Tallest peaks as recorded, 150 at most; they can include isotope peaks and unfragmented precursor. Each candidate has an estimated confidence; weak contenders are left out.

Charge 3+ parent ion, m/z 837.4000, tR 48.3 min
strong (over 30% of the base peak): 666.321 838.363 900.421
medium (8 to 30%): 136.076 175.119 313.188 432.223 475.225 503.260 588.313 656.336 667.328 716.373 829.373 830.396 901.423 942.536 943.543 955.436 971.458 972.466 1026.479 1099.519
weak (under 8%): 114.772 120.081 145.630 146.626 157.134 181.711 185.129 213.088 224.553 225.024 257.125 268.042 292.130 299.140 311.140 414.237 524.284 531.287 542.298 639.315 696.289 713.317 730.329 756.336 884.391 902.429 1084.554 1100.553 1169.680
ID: AIQTQNPGFYYQQAAYYAQER (confident)
Modified residues: none
Chemical formula: C114H160N30O35
Monoisotopic mass: 2509.1662 Da
Error: +4.8 ppm
Share of listed intensity explained: 49%
Source protein: Trafficking protein particle complex subunit 11 (TRAPPC11, Q7Z392)
Organism: Homo sapiens
Measured neutral mass: 2509.178 Da
Residues the ladder does not order: A1-I2, P7-Q12, A15-Y16, Q19-E20
Peak labels:
- y7+, 900.421
- y5+, 666.321
- y8+, 971.458
- y4+, 503.260
- immonium Y, 136.076
- y9+, 1099.519
- b6+, 656.336
- b3+, 313.188
- y7+ isotope, 901.423
- y5+ isotope, 667.328
- y3+, 432.223
- y1+, 175.119
- y8+ isotope, 972.466
- b5+, 542.298
- b4+, 414.237
- b5-H2O+, 524.284
- y7+ 2nd isotope, 902.429
- PGFYYQ internal, 756.336
- YQ internal, 292.130
- b6-NH3+, 639.315
- FY internal, 311.140
- QQ internal, 257.125
- immonium F, 120.081
- a2+, 157.134
- b2+, 185.129

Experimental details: In terms of species, the sample is from Homo sapiens. The fragments were produced by HCD.